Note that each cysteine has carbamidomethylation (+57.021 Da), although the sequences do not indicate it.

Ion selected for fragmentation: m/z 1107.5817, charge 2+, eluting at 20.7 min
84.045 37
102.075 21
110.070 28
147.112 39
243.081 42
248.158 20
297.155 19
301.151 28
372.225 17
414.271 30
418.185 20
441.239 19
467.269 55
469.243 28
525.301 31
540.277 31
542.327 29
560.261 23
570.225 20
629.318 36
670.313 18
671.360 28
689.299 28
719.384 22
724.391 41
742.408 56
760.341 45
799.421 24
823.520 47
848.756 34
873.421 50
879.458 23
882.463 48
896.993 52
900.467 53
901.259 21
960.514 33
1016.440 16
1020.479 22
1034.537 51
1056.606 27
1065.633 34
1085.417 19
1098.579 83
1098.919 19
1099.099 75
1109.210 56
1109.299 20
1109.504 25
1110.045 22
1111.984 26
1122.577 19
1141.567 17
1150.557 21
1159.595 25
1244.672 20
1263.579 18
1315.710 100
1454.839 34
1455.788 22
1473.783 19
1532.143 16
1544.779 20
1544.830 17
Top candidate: FFQHEALFENKPLAQGPLK
Estimated probability: 0.99
Elemental formula: C105H156N26O27 | Monoisotopic mass: 2213.1633 Da | Precursor error: -6.5 ppm | Share of listed intensity explained: 30% | Backbone bonds with an ion: 11 of 18
Fragment ions:
84.045 37 Imm-E-H2O
102.075 21 ?
110.070 28 Imm-H
147.112 39 y(1)+
243.081 42 ?
248.158 20 ?
297.155 19 ?
301.151 28 ?
372.225 17 ?
414.271 30 y(4)+
418.185 20 ?
441.239 19 ?
467.269 55 ?
469.243 28 ?
525.301 31 y(5)-NH3+
540.277 31 ?
542.327 29 y(5)+
560.261 23 b(4)+
570.225 20 ?
629.318 36 ?
670.313 18 ?
671.360 28 ?
689.299 28 b(5)+
719.384 22 ?
724.391 41 ?
742.408 56 ?
760.341 45 b(6)+
799.421 24 ?
823.520 47 ?
848.756 34 ?
873.421 50 b(7)+
879.458 23 ?
882.463 48 ?
896.993 52 ?
900.467 53 ?
901.259 21 ?
960.514 33 y(17)++
1016.440 16 ?
1020.479 22 b(8)+
1034.537 51 b(18)++
1056.606 27 ?
1065.633 34 y(10)+
1085.417 19 ?
1098.579 83 parent-H2O++
1098.919 19 ?
1099.099 75 ?
1109.210 56 ?
1109.299 20 ?
1109.504 25 ?
1110.045 22 ?
1111.984 26 ?
1122.577 19 ?
1141.567 17 ?
1150.557 21 ?
1159.595 25 ?
1244.672 20 ?
1263.579 18 b(10)+
1315.710 100 ?
1454.839 34 y(13)+
1455.788 22 ?
1473.783 19 ?
1532.143 16 ?
1544.779 20 ?
1544.830 17 ?
Likely interfering peptide: GAATSVAIAGTATSPAAGAVSLAATK, charge 2, m/z 1108.10; its peaks: y(2)+ 248.158, b(4)+ 301.151, b(9)+ 742.408, y(12)+ 1056.606, b(14)+ 1159.595, y(14)+ 1244.672, y(15)+ 1315.710, y(17)+ 1473.783, y(18)+ 1544.830

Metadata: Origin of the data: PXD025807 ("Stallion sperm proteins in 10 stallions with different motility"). Species sampled: Equus caballus. Sample details: material: spermatozoa; method: reversed-phase UHPLC, positive ESI, Q-TOF, auto MS/MS, label-free. The proteins had been digested by trypsin. MS2 fragmentation method: CID.